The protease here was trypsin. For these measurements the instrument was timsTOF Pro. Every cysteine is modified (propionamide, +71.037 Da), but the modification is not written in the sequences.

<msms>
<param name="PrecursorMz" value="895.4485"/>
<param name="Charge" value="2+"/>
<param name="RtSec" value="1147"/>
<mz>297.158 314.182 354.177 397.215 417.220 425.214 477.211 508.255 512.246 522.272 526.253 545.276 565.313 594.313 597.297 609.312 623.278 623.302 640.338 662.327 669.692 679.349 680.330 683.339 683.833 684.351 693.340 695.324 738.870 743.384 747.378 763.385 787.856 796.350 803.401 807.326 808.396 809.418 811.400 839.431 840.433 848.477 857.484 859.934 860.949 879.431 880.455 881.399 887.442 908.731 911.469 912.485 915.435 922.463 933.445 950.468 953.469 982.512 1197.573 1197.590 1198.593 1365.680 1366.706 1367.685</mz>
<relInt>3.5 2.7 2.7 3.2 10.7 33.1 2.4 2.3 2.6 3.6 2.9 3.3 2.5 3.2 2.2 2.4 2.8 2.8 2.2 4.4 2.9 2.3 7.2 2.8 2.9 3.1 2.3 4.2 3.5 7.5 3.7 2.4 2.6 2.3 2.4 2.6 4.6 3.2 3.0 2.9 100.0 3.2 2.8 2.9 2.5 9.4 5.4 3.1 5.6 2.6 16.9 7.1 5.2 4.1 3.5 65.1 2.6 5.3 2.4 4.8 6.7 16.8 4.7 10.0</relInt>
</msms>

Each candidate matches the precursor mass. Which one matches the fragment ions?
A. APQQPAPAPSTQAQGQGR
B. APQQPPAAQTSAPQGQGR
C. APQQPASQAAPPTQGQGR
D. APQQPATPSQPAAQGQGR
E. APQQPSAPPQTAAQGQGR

Answer: C, APQQPASQAAPPTQGQGR.

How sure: high, 99%
Fragment assignments:
- b3, 297.158
- int. PQQ, 354.177
- y4, 417.220
- b4, 425.214
- int. PTQGQ, 512.246
- b5, 522.272
- y5, 545.276
- b7-H2O, 662.327
- b7, 680.330
- y14^2, 683.339
- y15-NH3^2, 738.870
- y7, 743.384
- y15^2, 747.378
- b8, 808.396
- y16^2, 811.400
- y8, 840.433
- y17^2, 859.934
- b9, 879.431
- y9, 911.469
- b10-NH3, 933.445
- b10, 950.468
- y10, 982.512
- y12, 1197.590
- y12+i, 1198.593
- y14, 1365.680